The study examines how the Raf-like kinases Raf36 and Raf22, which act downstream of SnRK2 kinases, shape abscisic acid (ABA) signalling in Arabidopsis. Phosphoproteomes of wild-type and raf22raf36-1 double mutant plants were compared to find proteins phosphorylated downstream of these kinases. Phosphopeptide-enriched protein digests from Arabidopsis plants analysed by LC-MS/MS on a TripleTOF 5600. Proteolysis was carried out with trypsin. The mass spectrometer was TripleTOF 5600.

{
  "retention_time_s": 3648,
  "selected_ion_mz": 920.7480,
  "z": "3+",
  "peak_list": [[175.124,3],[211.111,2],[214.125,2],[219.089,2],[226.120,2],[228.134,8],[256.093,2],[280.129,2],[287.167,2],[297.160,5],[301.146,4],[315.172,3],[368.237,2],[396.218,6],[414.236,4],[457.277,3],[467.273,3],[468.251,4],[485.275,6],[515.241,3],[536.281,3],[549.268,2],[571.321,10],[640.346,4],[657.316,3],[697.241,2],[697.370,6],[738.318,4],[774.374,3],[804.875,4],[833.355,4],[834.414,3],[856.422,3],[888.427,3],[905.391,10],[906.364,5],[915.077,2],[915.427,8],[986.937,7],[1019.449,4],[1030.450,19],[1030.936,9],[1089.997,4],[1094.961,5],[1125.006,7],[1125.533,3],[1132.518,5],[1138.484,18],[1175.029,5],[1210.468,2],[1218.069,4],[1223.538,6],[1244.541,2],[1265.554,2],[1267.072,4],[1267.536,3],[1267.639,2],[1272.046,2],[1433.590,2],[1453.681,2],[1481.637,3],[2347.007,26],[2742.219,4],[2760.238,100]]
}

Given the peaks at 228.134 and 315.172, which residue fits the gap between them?
A gap of 87.038 fits serine (S), residue mass 87.032.

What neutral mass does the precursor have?
The m/z less the proton mass (1.00728), all multiplied by 3, is 2759.222 Da.

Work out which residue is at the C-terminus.
R (arginine).

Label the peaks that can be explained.
2760.238 prec+, 2347.007 y23+, 1030.450 y20++, 1138.484 y22++, 905.391 y18++, 571.321 y5+, 228.134 b2+, 1125.006 y23-H3PO4++, 986.937 y19++, 485.275 b5+, 697.370 y7-H3PO4+, 396.218 b4-H2O+, 1223.538 y24++, 1132.518 y10+, 297.160 b3-H2O+, 1094.961 y21++, 1019.449 y9+, 414.236 b4+, 468.251 b5-NH3+, 640.346 y6-H3PO4+, 738.318 y6+, 804.875 y15++, 1218.069 y25-H3PO4++, 1267.072 y25++, 315.172 b3+, 457.277 a5+, 834.414 y8-H3PO4+, 856.422 y18-H3PO4++, 915.077 prec-NH3+++, 211.111 b2-NH3+, 287.167 a3+

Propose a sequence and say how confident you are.
LNSVASESYGSGGAGYQLSHGS[Phospho]PEAVR (0.99)